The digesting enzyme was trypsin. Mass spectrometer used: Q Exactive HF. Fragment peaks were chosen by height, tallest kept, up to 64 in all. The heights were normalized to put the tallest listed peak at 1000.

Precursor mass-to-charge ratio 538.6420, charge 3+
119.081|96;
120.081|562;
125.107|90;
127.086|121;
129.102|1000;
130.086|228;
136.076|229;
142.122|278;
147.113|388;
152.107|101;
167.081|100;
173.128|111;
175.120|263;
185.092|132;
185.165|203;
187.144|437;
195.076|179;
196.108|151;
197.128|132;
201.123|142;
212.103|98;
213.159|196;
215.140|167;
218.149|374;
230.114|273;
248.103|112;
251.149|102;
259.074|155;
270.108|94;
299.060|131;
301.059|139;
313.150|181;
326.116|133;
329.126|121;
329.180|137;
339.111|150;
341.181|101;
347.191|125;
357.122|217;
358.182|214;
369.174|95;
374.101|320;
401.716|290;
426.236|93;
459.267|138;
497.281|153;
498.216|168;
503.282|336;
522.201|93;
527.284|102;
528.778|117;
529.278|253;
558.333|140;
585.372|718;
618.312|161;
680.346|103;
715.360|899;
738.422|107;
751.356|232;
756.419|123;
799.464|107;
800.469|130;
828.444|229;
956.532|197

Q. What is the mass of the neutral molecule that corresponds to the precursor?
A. Take the m/z, subtract 1.00728, multiply what remains by 3, and you get 1612.904 Da.

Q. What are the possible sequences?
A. LTTQTIKIPDGVEAK - confident

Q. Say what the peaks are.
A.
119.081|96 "unassigned";
120.081|562 "unassigned";
125.107|90 "unassigned";
127.086|121 "unassigned";
129.102|1000 "y1-H2O+";
130.086|228 "y1-NH3+";
136.076|229 "unassigned";
142.122|278 "unassigned";
147.113|388 "y1+";
152.107|101 "unassigned";
167.081|100 "unassigned";
173.128|111 "unassigned";
175.120|263 "unassigned";
185.092|132 "unassigned";
185.165|203 "unassigned";
187.144|437 "a2+";
195.076|179 "unassigned";
196.108|151 "unassigned";
197.128|132 "b2-H2O+";
201.123|142 "y2-NH3+";
212.103|98 "unassigned";
213.159|196 "unassigned";
215.140|167 "b2+";
218.149|374 "y2+";
230.114|273 "unassigned";
248.103|112 "unassigned";
251.149|102 "unassigned";
259.074|155 "unassigned";
270.108|94 "int(PDG)";
299.060|131 "unassigned";
301.059|139 "unassigned";
313.150|181 "unassigned";
326.116|133 "unassigned";
329.126|121 "unassigned";
329.180|137 "y3-H2O+";
339.111|150 "unassigned";
341.181|101 "unassigned";
347.191|125 "y3+";
357.122|217 "unassigned";
358.182|214 "y7++";
369.174|95 "int(PDGV)";
374.101|320 "unassigned";
401.716|290 "unassigned";
426.236|93 "b4-H2O+";
459.267|138 "unassigned";
497.281|153 "unassigned";
498.216|168 "int(PDGVE)";
503.282|336 "y5+";
522.201|93 "unassigned";
527.284|102 "b5-H2O+";
528.778|117 "unassigned";
529.278|253 "unassigned";
558.333|140 "unassigned";
585.372|718 "unassigned";
618.312|161 "y6+";
680.346|103 "unassigned";
715.360|899 "y7+";
738.422|107 "unassigned";
751.356|232 "unassigned";
756.419|123 "unassigned";
799.464|107 "unassigned";
800.469|130 "unassigned";
828.444|229 "y8+";
956.532|197 "y9+"

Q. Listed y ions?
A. y1, y2, y3, y5, y6, y7, y8 and y9.

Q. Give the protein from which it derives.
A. Large ribosomal subunit protein uL6 (DPMN_097829, A0A9D4LCF1), residues 5 to 19 (not unique: other genes encoding it, 1).

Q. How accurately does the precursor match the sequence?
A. With a calculated m/z of 538.6418, the error comes to +0.4 ppm.

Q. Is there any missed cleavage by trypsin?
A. 1 left uncut: after K7.